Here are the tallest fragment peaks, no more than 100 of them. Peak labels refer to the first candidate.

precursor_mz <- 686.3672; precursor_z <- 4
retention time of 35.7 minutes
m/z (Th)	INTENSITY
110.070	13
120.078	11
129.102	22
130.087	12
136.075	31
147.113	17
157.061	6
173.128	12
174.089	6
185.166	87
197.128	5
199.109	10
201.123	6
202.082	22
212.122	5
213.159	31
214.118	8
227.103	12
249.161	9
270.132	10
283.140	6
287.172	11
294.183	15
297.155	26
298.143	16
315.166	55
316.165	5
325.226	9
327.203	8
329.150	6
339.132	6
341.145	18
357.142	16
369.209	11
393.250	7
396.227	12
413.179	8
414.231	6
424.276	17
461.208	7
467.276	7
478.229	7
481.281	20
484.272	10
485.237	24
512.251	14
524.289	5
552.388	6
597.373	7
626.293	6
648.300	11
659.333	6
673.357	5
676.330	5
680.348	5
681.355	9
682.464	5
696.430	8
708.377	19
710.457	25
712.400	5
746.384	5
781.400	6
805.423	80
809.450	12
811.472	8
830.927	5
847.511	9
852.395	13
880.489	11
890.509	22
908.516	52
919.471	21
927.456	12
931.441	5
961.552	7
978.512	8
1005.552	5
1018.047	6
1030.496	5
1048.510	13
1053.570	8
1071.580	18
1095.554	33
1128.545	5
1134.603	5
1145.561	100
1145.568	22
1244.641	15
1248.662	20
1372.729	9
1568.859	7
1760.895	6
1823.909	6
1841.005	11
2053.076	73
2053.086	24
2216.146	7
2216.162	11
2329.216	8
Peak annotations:
147.113	y1 +K
294.183	y2 +F
393.250	y3 +V
197.128	y3++
524.289	y4 +M
708.377	y6 +PS
805.423	y7 +P
919.471	y8 +N
1048.510	y9 +E
1145.568	y10 +P
1244.641	y11 +V
1372.729	y12 +K
1568.859	y14 +PV
1841.005	y17 +GSK
978.512	y18++ +D
2053.076	y19 +P
2216.146	y20 +Y
2329.216	y21 +L
213.159	b2 +LV
327.203	b3 +N
414.231	b4 +S
1018.047	b19++
129.102	y1-H2O
130.087	y1-NH3
297.155	y5-H2O++
1030.496	y9-H2O
1128.545	y10-NH3
396.227	b4-H2O
673.357	b6-NH3
185.166	a2
315.166	int. NSL
325.226	int. KPV
341.145	int. PEN
357.142	int. PDGS
478.229	int. NSLY
485.237	int. PDGSK
512.251	int. PPSMV
120.078	imm. F
136.075	imm. Y
Best match: LVNSLYPDGSKPVKVPENPPSMVFK
Posterior probability: 99%
Alternatives: nothing close
PTMs: none
Explained intensity: 50%
Bonds covered: 19 of 24
Taxon: Homo sapiens
Neutral mass: 2741.440 Da
Residues the ladder does not order: L1-V2, G9-K11, P12-V13, P20-S21

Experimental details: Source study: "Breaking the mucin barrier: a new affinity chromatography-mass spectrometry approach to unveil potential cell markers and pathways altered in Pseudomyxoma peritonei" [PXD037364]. The study's record names Homo sapiens and Trypanosoma cruzi cruzi. Proteins were digested with trypsin. Instrument | TripleTOF 6600.